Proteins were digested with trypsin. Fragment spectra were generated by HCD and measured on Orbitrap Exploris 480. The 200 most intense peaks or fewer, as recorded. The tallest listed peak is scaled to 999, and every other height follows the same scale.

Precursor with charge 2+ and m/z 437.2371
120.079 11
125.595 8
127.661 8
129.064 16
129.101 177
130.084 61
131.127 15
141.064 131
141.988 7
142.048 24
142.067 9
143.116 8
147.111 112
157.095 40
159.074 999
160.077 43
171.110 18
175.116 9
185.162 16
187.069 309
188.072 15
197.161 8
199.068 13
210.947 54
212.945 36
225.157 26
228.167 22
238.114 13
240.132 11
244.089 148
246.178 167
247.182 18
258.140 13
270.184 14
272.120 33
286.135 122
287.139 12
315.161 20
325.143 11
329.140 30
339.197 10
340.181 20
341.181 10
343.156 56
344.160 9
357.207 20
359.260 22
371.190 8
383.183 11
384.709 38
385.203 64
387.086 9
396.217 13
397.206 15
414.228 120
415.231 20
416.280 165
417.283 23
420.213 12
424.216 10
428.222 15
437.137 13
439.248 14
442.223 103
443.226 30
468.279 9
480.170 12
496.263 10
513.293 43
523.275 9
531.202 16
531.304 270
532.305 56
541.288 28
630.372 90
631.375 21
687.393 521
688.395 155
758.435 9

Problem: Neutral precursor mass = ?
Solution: The expression (m/z − 1.00728) × 2 evaluates to 872.460 Da.

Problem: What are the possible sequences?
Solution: DAGVDGLVK, secure, 99%

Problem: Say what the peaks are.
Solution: 147.111 = y1; 246.178 = y2; 359.260 = y3; 416.280 = y4; 531.304 = y5; 630.372 = y6; 687.393 = y7; 758.435 = y8; 187.069 = b2; 244.089 = b3; 343.156 = b4; 129.101 = y1-18; 130.084 = y1-17; 228.167 = y2-18; 513.293 = y5-18; 325.143 = b4-18; 159.074 = a2; 315.161 = a4; 428.222 = p-18^2; 129.064 = internal AG; 143.116 = internal GL-28; 157.095 = internal GV; 171.110 = internal GL; 272.120 = internal GVD; 286.135 = internal DGL; 329.140 = internal GVDG; 385.203 = internal VDGL; 160.077 = a2 M+1; 188.072 = b2 M+1; 247.182 = y2 M+1; 287.139 = internal DGL M+1; 344.160 = b4 M+1; 417.283 = y4 M+1; 532.305 = y5 M+1; 631.375 = y6 M+1; 688.395 = y7 M+1

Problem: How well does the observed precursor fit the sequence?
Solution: Theoretical m/z = 437.2374, thus error = -0.8 ppm.

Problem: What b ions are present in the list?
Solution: b2, b3 and b4.